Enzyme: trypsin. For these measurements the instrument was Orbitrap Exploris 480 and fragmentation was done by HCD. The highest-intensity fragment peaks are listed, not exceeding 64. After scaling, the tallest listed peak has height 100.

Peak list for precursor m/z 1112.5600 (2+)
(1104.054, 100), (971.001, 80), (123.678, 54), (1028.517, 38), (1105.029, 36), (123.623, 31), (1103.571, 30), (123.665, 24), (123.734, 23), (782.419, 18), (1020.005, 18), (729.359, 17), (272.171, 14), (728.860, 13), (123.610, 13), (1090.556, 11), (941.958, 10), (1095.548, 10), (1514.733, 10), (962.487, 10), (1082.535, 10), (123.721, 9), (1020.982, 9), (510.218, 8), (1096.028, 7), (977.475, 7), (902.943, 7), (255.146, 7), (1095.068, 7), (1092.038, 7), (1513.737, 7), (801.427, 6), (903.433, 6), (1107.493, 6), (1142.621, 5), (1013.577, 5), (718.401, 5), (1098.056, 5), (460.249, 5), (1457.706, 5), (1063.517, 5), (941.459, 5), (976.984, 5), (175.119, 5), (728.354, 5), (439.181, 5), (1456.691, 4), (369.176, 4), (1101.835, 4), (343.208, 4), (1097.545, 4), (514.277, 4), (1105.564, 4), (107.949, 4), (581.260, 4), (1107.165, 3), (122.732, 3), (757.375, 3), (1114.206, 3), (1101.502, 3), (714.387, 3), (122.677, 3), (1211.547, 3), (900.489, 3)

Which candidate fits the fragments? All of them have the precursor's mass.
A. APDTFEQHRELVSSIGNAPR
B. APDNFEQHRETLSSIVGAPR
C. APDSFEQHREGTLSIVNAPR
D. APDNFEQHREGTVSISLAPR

Answer: A
Matched b and y fragment ions: 16 for A, 7 for B, 7 for C and 7 for D.

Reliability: 99%
Peak annotations:
175.119: y1
272.171: y2
343.208: y3
514.277: y5
714.387: y7
801.427: y8
900.489: y9
1013.577: y10
1142.621: y11
718.401: y13 2+
782.419: y14 2+
971.001: y17 2+
1028.517: y18 2+
1211.547: b10
941.459: b17 2+
976.984: b18 2+
255.146: y2-NH3
962.487: y17-NH3 2+
1020.005: y18-NH3 2+
1103.571: prec-H2O 2+
1104.054: prec-NH3 2+
941.958: b17 2+ M+1